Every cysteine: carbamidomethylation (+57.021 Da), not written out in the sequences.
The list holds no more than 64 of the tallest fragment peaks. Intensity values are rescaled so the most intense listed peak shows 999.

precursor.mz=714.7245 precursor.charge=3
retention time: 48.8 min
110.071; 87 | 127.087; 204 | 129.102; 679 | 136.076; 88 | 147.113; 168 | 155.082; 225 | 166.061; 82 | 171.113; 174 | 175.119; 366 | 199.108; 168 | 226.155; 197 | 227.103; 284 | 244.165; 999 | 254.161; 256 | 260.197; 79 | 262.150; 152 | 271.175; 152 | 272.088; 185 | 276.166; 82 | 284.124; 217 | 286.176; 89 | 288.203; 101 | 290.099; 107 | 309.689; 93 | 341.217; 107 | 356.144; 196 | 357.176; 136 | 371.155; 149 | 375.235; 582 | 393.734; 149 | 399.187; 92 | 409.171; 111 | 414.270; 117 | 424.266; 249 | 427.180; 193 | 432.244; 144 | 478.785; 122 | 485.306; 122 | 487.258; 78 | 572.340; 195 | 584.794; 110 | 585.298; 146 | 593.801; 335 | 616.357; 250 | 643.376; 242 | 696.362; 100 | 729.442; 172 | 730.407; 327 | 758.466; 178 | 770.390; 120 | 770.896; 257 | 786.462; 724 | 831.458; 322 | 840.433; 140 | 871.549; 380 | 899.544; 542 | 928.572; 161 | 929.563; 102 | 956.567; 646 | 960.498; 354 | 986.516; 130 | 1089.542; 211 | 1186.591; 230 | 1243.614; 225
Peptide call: (+42.01)-KPRPPPALGPEETSASAGLPK
Conf.: confident, 99%
Elemental formula: C95H156N26O30
Theoretical neutral mass: 2141.1481 Da
Precursor error: +1.7 ppm
Intensity explained: 71%
Bonds covered: 16 of 20
Taxon: Homo sapiens
Precursor neutral mass: 2141.152 Da
Peak assignments: [(147.113, "y1"), (244.165, "y2"), (414.270, "y4"), (485.306, "y5"), (572.340, "y6"), (643.376, "y7"), (730.407, "y8"), (831.458, "y9"), (960.498, "y10"), (1089.542, "y11"), (1186.591, "y12"), (593.801, "y12²⁺"), (1243.614, "y13"), (171.113, "b1"), (424.266, "b3"), (309.689, "b5²⁺"), (786.462, "b7"), (393.734, "b7²⁺"), (899.544, "b8"), (956.567, "b9"), (478.785, "b9²⁺"), (129.102, "y1-H2O"), (226.155, "y2-H2O"), (584.794, "y12-H2O²⁺"), (758.466, "a7"), (871.549, "a8"), (928.572, "a9"), (127.087, "int GP-CO"), (155.082, "int GP"), (199.108, "int PE-CO"), (227.103, "int PE"), (254.161, "int PR"), (284.124, "int GPE"), (356.144, "int PEE"), (616.357, "int PRPPPA"), (585.298, "y12-H2O²⁺ M+1")]

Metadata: The biological source of the sample is Homo sapiens. The protease used was trypsin. Frag. method: HCD.